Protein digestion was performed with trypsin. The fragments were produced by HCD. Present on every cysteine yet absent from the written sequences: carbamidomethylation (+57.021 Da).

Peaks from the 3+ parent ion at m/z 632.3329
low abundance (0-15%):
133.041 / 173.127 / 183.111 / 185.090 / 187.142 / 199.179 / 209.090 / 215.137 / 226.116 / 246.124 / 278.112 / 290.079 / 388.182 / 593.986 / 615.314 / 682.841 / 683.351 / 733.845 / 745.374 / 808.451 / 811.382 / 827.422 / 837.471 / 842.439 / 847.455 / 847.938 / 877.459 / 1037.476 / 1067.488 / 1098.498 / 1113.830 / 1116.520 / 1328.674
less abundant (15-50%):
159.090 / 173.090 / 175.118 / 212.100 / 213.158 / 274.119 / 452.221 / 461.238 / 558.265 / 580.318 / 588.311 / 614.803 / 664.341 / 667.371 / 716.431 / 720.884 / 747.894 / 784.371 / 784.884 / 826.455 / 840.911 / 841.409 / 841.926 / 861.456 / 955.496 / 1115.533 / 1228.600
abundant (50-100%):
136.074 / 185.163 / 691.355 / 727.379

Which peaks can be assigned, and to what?
mz,ion
175.118,y1 +R
452.221,y3 +YN
580.318,y4 +K
727.379,y5 +F
826.455,y6 +V
955.496,y7 +E
1115.533,y8 +C
558.265,y8^2
1228.600,y9 +L
614.803,y9^2
664.341,y10^2 +V
720.884,y11^2 +L
593.986,y14^3 +PNK
667.371,b6
1098.498,y8-NH3
185.090,a2
185.163,internal-LV-CO
212.100,internal-PN
213.158,internal-LV
246.124,internal-LC-CO
274.119,internal-LC
278.112,internal-YN
290.079,internal-CE
133.041,C(cam) immonium
136.074,Y immonium

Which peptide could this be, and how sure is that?
DPNKLVLCEVFKYNR, probability 99%